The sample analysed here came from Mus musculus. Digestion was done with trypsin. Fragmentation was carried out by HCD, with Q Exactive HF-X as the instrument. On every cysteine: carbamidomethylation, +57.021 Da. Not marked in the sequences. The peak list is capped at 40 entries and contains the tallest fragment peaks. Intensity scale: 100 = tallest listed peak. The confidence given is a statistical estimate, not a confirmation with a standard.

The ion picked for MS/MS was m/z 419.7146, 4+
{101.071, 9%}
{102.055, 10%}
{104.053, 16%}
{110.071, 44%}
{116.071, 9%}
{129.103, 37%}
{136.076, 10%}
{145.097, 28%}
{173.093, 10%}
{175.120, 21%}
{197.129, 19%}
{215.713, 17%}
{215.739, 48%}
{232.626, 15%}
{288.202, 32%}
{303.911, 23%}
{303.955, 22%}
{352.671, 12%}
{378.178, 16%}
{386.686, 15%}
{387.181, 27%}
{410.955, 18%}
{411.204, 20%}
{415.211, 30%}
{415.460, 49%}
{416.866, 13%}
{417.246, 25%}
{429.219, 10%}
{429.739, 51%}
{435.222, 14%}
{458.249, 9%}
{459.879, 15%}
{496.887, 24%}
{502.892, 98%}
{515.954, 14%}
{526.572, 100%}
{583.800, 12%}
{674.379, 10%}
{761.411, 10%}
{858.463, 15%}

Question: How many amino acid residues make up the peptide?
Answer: The peptide has 14 residues.

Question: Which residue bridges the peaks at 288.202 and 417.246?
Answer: The interval measures 129.044 and matches glutamate (E), residue mass 129.043.

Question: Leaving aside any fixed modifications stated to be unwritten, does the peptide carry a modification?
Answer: Nope.

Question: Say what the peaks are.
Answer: 429.739 y7(2+) | 415.460 precursor-NH3(4+) | 110.071 Imm-H | 288.202 y2 | 415.211 precursor-H2O(4+) | 417.246 y3 | 175.120 y1 | 104.053 Imm-M | 858.463 y7 | 435.222 y11(3+) | 583.800 y10(2+) | 102.055 Imm-E | 674.379 y5 | 761.411 y6 | 101.071 a1

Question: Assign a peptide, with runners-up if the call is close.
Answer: QLMHNGHPSEKEIR
ID confidence: high, 99%

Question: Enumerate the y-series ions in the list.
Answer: y1, y2, y3, y5, y6, y7, y10 and y11.

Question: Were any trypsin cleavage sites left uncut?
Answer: 1 skipped, after K11.

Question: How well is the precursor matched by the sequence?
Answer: Computed m/z 419.7138, giving +1.9 ppm error.

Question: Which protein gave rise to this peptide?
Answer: Spectrin beta chain, non-erythrocytic 1 (Sptbn1, Q62261), residues 914 to 927.